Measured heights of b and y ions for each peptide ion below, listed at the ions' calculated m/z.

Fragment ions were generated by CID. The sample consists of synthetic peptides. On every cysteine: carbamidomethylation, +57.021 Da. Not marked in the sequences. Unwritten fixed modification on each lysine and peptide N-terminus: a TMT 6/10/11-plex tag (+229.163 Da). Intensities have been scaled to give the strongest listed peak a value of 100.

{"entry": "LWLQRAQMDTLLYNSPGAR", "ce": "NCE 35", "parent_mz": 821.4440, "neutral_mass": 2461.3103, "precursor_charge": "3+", "mz_array": [343.254,400.230,463.792,487.262,499.311,529.334,563.340,601.305,603.809,628.860,642.418,669.330,686.374,733.359,736.898,764.369,768.877,770.476,793.440,846.928,849.982,877.453,910.957,926.577,931.513,967.499,988.535,990.537,997.614,1032.051,1060.539,1080.577,1091.584,1109.088,1125.673,1144.607,1206.611,1337.652,1465.710,1536.748,1585.872], "intensity_array": [7.0,6.0,4.0,5.0,1.0,7.0,8.0,7.0,1.0,4.0,6.0,1.0,100.0,3.0,15.0,18.0,1.0,8.0,26.0,3.0,24.0,14.0,4.0,1.0,9.0,11.0,14.0,5.0,2.0,5.0,31.0,1.0,38.0,6.0,2.0,9.0,5.0,3.0,1.0,2.0,1.0], "ann": ["b1","y4","b5 2+","y5","b6 2+","b2","b7 2+","y6","y11 2+","b8 2+","b3","y12 2+","b9 2+","y13 2+","b10 2+","y7","y14 2+","b4","b11 2+","y15 2+","b12 2+","y8","y16 2+","b5","b13 2+","y17 2+","b14 2+","y9","b6","b15 2+","y18 2+","b16 2+","y10","b17 2+","b7","b18 2+","y11","y12","y13","y14","b11"]}

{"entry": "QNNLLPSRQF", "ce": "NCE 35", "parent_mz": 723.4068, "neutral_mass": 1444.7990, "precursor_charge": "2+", "mz_array": [294.145,358.229,450.246,472.272,487.775,537.278,576.838,586.315,634.331,640.867,699.399,747.415,812.483,860.499,909.536,974.542,996.568,1088.585,1152.669], "intensity_array": [1.0,10.0,3.0,5.0,3.0,2.0,51.0,21.0,67.0,29.0,47.0,16.0,100.0,9.0,1.0,7.0,5.0,19.0,1.0], "ann": ["y2","b1","y3","b2","y8 2+","y4","b8 2+","b3","y5","b9 2+","b4","y6","b5","y7","b6","y8","b7","y9","b8"]}

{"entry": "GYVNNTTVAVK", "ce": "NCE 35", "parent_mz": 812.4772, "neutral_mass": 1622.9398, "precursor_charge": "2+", "mz_array": [287.192,373.752,376.276,450.255,475.344,481.298,546.381,549.323,645.450,663.366,746.497,777.409,847.545,878.457,961.588,979.505,1075.631,1078.573,1149.610,1174.699,1248.679,1337.763], "intensity_array": [3.0,3.0,100.0,17.0,51.0,2.0,88.0,15.0,56.0,15.0,14.0,12.0,11.0,9.0,39.0,73.0,23.0,68.0,75.0,10.0,73.0,4.0], "ann": ["b1","y5 2+","y1","b2","y2","y7 2+","y3","b3","y4","b4","y5","b5","y6","b6","y7","b7","y8","b8","b9","y9","b10","y10"]}

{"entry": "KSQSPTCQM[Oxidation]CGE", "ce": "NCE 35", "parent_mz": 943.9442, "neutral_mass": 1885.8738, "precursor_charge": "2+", "mz_array": [365.113,512.148,587.428,624.345,640.207,674.460,688.374,761.892,800.237,802.519,841.907,870.418,889.551,901.285,986.604,998.338,1085.370,1087.651,1213.428,1247.682,1300.460,1375.740,1522.776], "intensity_array": [4.0,10.0,34.0,12.0,1.0,26.0,65.0,38.0,21.0,41.0,54.0,47.0,100.0,8.0,1.0,47.0,13.0,22.0,2.0,12.0,5.0,24.0,2.0], "ann": ["y3","y4","b1","b7 2+","y5","b2","b8 2+","b9 2+","y6","b3","b10 2+","b11 2+","b4","y7","b5","y8","y9","b6","y10","b7","y11","b8","b9"]}